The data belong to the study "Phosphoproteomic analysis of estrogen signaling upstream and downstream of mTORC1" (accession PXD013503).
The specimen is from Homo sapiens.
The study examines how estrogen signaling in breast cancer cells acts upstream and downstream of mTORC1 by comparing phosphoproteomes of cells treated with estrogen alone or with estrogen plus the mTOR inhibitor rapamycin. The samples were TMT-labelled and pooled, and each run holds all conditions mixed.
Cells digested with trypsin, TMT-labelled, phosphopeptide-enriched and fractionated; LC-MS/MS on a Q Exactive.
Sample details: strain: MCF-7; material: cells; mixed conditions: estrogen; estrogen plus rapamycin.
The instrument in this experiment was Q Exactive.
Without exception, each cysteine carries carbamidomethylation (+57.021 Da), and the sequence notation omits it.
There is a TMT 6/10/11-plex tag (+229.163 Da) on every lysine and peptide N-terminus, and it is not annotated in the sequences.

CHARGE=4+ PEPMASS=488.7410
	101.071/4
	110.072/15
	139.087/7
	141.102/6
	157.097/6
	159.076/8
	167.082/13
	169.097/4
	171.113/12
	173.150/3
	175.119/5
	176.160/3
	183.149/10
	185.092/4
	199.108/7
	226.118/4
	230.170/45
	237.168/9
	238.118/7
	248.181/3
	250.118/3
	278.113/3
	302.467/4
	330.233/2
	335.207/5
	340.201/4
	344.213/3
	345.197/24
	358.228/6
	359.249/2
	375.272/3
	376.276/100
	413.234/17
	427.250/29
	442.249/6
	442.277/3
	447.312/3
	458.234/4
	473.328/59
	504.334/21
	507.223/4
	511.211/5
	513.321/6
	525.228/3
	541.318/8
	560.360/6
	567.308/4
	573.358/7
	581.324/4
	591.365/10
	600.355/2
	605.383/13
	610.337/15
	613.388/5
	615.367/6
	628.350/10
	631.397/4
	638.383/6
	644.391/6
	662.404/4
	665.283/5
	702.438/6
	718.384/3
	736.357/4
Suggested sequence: QS(+79.97)PGHQS(+79.97)PLASPK [0.99]
PTMs: phosphorylation on S2 and phosphorylation on S7
Formula: C73[13C]8H134N20[15N]2O29P2
Calculated mass: 1950.9371 Da
Precursor mass error: -1.1 ppm
Share of listed intensity explained: 53%
Bond coverage: 6 of 12
Organism: Homo sapiens
Neutral mass: 1950.935 Da
Order not fixed by the main ion series: P3-L9
Fragment assignments: 101.07: imm(Q) | 110.07: imm(H) | 157.10: SP-CO internal | 159.08: AS internal | 167.08: SP-H2O internal | 185.09: SP internal | 230.17: intact tag | 237.17: y2^2 | 330.23: a1 | 358.23: b1 | 359.25: y1-NH3 | 376.28: y1 | 427.25: b2-H3PO4 | 473.33: y2 | 525.23: b2 | 560.36: y3 | 581.32: b4-H3PO4 | 613.39: y4-H2O | 631.40: y4 | 718.38: b5-H3PO4